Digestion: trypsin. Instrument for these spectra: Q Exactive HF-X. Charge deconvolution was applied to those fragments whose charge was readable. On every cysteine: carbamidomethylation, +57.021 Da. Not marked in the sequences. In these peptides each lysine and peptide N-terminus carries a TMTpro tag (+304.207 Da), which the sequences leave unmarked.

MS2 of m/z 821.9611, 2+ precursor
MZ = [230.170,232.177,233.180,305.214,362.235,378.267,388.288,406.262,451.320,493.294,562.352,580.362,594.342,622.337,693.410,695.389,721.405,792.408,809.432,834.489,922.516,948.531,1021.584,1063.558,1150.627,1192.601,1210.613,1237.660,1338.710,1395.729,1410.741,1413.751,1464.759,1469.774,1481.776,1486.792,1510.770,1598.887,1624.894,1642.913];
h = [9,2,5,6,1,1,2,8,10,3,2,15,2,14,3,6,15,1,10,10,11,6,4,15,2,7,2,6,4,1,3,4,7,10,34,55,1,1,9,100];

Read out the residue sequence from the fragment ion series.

The precursor at m/z 821.9611 with charge 2+ has a neutral mass of 1641.908 Da.

From a start of water plus a proton (19.018), the y ions read from the C-terminal end:
y1 451.320: +432.302 = K(+304.21)
y2 580.362: +129.042 = E
y3 695.389: +115.027 = D
y4 809.432: +114.043 = N
y5 922.516: +113.084 = L/I
y6 1021.584: +99.068 = V
y7 1150.627: +129.043 = E
y8 1237.660: +87.033 = S
What remains between the final y ion and the whole peptide (MH+)? 405.25 = T with the terminal +304.21

b series, N-terminal end first, starting from the mass of a proton (1.007):
b1 406.262: +405.255 = T with the terminal +304.21
b2 493.294: +87.032 = S
b3 622.337: +129.043 = E
b4 721.405: +99.068 = V
b5 834.489: +113.084 = L/I
b6 948.531: +114.042 = N
b7 1063.558: +115.027 = D
b8 1192.601: +129.043 = E
Between the last b ion and the whole peptide (MH+ - H2O): 432.30 = K(+304.21)

The match is the peptide TSEVLNDEK. Its calculated mass is 1641.907 Da. Note that the steps do not separate L from I.

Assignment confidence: 0.99
Assignments:
1642.913 → prec
580.362 → y2
721.405 → b4
1063.558 → b7
622.337 → b3
922.516 → y5
834.489 → b5
451.320 → y1
809.432 → y4
406.262 → b1
1192.601 → b8
305.214 → intact tag
948.531 → b6
695.389 → y3
1237.660 → y8
1021.584 → y6
493.294 → b2
693.410 → a4
594.342 → a3
1150.627 → y7
562.352 → y2-H2O
378.267 → a1
792.408 → y4-NH3